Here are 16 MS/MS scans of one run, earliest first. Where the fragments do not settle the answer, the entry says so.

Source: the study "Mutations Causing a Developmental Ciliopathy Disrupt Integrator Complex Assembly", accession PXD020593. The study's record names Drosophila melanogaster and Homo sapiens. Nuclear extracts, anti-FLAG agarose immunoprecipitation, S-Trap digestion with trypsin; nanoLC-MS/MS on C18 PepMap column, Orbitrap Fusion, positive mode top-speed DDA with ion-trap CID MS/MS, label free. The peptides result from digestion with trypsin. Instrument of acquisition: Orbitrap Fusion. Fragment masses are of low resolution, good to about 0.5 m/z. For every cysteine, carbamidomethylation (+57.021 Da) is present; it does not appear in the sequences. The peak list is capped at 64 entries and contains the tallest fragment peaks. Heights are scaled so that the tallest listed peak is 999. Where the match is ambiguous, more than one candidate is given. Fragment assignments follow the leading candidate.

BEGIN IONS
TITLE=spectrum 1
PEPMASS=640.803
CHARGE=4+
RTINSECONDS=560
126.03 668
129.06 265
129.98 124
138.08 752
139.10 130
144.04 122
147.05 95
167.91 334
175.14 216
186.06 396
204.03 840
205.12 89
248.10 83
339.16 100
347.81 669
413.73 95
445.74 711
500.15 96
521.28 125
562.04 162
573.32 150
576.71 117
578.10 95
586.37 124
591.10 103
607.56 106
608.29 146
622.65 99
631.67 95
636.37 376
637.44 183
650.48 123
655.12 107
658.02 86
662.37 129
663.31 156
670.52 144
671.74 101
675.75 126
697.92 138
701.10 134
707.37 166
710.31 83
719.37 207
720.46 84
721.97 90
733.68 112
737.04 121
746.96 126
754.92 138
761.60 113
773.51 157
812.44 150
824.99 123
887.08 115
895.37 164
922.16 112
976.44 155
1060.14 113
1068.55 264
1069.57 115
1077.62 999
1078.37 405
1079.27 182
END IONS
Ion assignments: none
Best hit: no reliable match

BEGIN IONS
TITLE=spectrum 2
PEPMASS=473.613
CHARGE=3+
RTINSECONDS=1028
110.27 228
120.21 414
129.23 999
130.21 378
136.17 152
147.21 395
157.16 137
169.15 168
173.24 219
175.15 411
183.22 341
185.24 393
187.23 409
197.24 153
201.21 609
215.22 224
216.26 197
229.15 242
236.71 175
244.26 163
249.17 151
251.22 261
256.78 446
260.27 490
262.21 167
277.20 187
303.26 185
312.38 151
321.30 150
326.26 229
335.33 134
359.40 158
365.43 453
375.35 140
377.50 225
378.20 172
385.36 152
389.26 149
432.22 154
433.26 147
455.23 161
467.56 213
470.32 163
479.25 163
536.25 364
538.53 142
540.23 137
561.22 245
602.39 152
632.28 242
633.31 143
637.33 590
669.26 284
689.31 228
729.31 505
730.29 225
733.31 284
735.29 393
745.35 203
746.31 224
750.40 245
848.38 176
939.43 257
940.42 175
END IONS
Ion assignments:
| m/z | ion |
|---|---|
| 637.33 | y5 |
| 260.27 | y2 |
| 120.21 | F immonium |
| 147.21 | y1 |
| 536.25 | y4 |
| 669.26 | b6 |
| 750.40 | y6 |
| 326.26 | b3-H2O or b6-H2O++ |
| 602.39 | y10++ |
| 389.26 | y3 |
| 538.53 | y9++ |
| 540.23 | b5 |
| 335.33 | b6++ |
Best hit: SKKPVELTFELK 0.99

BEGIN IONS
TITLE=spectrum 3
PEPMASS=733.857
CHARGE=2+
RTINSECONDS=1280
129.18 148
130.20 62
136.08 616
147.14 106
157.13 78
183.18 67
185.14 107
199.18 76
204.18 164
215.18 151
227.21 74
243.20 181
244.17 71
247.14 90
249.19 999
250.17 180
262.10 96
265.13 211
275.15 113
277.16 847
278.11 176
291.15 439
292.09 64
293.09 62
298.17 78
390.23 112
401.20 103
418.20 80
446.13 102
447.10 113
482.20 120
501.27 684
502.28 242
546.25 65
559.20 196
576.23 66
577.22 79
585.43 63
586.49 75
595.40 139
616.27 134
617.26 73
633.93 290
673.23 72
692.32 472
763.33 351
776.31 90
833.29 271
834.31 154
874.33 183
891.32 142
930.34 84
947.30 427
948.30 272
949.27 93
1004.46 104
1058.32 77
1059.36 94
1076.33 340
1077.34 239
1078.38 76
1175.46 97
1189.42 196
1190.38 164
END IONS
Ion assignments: none
Best hit: unidentified

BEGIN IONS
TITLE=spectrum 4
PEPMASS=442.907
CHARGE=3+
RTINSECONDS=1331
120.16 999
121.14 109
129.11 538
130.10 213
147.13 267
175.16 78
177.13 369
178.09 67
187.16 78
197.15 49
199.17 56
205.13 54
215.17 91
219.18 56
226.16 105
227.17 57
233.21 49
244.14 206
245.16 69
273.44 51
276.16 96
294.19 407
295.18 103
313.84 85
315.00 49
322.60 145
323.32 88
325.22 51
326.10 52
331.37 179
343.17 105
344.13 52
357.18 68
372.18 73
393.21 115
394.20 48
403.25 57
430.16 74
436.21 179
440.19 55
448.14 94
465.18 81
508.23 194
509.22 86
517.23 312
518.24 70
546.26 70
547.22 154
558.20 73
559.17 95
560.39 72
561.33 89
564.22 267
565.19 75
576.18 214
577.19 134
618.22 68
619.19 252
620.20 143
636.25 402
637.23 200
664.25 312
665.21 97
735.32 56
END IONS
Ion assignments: none
Best hit: none found

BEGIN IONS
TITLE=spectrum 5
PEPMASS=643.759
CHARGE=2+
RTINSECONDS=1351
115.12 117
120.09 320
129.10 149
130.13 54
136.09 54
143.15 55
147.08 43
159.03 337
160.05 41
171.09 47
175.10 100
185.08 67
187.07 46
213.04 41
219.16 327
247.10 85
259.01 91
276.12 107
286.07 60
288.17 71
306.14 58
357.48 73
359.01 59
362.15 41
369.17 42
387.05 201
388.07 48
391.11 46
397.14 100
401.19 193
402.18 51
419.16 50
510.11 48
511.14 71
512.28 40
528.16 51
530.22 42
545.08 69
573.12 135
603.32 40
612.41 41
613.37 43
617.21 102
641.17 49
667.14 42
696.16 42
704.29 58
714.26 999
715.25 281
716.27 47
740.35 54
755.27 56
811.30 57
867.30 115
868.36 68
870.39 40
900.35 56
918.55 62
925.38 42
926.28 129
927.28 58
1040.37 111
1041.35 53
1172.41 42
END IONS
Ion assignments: none
Best hit: no peptide assigned

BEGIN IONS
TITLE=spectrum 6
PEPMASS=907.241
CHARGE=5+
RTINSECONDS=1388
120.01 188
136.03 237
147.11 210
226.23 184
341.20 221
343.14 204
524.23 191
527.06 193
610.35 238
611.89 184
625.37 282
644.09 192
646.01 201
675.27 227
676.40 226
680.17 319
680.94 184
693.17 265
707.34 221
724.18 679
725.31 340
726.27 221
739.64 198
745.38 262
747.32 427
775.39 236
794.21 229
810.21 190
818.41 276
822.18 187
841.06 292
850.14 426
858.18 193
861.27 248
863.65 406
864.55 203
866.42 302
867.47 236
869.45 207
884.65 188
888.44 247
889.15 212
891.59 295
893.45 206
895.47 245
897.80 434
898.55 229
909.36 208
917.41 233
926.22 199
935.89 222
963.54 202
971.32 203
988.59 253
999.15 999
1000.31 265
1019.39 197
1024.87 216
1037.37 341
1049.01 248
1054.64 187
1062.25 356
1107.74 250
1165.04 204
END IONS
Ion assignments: none
Best hit: no confident match

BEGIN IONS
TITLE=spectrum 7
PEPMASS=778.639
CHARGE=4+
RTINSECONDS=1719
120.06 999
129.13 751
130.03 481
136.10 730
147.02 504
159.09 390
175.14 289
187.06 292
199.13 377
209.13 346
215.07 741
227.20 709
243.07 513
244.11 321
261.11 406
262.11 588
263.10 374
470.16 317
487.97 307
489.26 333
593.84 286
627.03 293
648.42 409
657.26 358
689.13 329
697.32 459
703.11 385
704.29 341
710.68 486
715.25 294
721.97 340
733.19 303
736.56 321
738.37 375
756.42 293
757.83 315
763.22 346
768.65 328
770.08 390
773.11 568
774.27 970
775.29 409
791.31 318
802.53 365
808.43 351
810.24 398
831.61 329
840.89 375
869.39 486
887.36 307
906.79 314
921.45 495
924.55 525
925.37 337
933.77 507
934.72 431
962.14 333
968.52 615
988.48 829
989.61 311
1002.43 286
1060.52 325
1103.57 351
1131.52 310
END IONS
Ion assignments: none
Best hit: none found

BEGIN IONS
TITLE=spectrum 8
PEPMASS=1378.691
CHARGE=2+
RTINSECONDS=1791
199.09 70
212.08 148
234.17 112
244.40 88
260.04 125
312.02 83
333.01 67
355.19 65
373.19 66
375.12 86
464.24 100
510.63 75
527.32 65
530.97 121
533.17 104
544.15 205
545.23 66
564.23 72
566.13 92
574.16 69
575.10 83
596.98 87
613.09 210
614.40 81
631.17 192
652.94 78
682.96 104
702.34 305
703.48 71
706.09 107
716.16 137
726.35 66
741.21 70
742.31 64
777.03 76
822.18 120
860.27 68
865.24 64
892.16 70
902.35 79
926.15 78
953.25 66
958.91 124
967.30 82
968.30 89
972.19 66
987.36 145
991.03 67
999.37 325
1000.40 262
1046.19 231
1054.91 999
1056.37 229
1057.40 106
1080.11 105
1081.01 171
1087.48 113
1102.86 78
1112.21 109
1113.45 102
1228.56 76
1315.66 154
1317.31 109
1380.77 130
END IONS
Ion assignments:
| m/z | ion |
|---|---|
| 999.37 | y10 |
| 702.34 | y7 |
| 1000.40 | y10 isotope |
| 1056.37 | b10-H2O |
| 613.09 | y6-H2O |
| 544.15 | y5 |
| 631.17 | y6 |
| 716.16 | b7 |
| 234.17 | y2 |
| 1112.21 | y11 |
| 312.02 | b3 |
| 902.35 | y9 |
| 703.48 | y7 isotope |
| 199.09 | b2 |
| 333.01 | y3 |
| 545.23 | y5 isotope |
| 527.32 | y5-NH3 |
Best hit: VVLTTSDDQDQTLLDLPAEASPNVSK 0.90

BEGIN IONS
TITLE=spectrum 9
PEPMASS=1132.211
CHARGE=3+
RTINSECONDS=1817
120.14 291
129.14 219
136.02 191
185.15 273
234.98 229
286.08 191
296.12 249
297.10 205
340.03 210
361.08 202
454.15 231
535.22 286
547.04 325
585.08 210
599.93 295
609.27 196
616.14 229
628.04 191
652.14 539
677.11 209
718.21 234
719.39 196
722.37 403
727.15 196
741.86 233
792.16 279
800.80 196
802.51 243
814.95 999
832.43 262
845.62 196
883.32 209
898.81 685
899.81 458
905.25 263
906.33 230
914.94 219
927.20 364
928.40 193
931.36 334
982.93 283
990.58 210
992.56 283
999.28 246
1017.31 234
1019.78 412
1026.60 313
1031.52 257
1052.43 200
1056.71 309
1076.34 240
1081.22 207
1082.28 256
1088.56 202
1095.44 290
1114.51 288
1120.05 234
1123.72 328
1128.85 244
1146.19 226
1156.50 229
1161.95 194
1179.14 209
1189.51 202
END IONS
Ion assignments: none
Best hit: unassigned

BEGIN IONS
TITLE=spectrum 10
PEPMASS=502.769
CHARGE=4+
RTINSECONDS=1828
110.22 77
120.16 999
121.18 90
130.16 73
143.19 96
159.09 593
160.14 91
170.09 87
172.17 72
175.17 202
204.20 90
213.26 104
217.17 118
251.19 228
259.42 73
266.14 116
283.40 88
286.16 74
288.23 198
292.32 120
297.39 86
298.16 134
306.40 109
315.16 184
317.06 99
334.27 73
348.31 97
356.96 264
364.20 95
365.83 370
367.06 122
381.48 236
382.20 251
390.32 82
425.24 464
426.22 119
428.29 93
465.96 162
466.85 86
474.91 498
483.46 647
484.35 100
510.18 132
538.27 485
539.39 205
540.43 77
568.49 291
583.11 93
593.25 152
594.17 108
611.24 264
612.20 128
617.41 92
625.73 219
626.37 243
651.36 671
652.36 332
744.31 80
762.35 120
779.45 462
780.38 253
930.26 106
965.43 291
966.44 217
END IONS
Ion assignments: none
Best hit: no reliable match

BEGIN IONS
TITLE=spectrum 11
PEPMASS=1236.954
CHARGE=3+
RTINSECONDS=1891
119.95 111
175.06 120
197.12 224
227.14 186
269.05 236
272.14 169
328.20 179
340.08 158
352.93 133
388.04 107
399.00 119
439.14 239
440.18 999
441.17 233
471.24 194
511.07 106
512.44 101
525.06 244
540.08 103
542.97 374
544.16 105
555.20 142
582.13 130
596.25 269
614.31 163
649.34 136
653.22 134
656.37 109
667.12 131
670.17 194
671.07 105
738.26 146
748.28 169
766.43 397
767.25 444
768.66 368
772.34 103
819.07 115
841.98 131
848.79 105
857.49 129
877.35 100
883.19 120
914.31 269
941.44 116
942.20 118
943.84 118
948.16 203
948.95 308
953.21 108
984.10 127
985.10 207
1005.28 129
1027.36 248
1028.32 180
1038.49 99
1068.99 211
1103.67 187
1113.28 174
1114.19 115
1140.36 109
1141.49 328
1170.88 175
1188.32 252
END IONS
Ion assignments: none
Best hit: not identified

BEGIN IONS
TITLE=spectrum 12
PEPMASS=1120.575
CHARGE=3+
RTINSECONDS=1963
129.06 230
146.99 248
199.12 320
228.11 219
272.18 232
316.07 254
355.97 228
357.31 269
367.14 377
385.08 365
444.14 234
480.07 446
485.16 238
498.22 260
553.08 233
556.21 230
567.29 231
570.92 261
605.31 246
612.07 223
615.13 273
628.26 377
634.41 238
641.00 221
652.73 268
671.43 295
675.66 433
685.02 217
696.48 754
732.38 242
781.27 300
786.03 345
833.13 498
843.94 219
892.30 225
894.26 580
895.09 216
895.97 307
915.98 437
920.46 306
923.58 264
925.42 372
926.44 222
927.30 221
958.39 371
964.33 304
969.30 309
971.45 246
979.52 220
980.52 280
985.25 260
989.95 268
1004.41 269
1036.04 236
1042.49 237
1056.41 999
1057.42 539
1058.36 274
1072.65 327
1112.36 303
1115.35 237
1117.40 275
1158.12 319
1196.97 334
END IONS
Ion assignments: none
Best hit: no confident match

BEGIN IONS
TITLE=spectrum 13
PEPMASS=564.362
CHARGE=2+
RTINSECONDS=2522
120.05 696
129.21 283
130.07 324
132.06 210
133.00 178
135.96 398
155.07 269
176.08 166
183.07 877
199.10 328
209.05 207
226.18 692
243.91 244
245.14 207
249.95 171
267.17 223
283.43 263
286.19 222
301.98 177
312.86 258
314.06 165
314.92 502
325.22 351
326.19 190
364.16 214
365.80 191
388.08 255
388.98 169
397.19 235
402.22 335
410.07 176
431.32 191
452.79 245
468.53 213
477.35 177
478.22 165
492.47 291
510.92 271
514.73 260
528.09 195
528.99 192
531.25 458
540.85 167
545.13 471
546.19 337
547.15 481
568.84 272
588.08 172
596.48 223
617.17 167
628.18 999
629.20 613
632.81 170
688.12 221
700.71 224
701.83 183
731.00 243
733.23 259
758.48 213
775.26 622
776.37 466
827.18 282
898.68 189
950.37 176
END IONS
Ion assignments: none
Best hit: unidentified

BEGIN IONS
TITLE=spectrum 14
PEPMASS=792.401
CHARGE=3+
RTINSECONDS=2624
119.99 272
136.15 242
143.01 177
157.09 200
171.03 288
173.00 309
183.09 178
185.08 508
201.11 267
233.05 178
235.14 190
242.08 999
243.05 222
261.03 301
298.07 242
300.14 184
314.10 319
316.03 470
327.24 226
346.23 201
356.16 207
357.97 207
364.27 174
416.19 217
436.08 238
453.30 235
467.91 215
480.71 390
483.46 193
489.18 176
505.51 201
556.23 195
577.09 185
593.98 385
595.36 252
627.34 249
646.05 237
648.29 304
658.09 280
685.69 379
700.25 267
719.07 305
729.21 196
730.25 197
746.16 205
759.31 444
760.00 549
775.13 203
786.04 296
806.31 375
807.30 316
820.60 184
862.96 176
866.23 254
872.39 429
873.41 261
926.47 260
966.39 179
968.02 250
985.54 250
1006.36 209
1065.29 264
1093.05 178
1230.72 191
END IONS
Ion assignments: none
Best hit: unidentified

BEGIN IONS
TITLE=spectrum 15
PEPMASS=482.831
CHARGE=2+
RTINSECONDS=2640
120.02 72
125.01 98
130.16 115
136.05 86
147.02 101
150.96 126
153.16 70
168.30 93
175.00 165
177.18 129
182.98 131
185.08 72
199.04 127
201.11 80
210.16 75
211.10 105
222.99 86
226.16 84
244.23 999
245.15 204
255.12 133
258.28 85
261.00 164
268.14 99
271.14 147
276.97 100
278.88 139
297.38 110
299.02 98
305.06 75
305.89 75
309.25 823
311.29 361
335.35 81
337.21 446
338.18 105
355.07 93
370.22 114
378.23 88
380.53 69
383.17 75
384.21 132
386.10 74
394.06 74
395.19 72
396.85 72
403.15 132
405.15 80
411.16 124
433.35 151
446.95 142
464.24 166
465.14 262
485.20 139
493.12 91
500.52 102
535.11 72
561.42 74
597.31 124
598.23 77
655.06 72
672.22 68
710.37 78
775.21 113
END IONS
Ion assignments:
| m/z | ion |
|---|---|
| 244.23 | y2 |
| 433.35 | y8++ |
| 130.16 | y1-NH3 |
| 147.02 | y1 |
| 226.16 | y2-H2O |
| 185.08 | a2 |
Best hit: VIKAVLPPK 0.25; else RPLPKKPK as its M+1 isotope 0.10; else anything else 0.65
The evidence is split between these peptides.

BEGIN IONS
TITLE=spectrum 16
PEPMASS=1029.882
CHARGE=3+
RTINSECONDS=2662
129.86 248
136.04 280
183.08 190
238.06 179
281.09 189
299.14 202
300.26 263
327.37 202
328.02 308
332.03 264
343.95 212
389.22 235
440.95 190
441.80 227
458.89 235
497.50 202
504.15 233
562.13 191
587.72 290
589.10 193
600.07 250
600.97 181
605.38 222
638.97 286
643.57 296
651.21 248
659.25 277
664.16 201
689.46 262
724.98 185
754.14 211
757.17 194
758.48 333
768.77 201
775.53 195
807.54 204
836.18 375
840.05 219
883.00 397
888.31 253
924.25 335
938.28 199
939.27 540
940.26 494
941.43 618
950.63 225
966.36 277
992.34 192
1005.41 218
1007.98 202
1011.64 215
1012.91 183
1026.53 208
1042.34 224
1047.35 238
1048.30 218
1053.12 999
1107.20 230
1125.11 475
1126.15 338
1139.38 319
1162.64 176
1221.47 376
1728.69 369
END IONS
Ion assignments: none
Best hit: no peptide assigned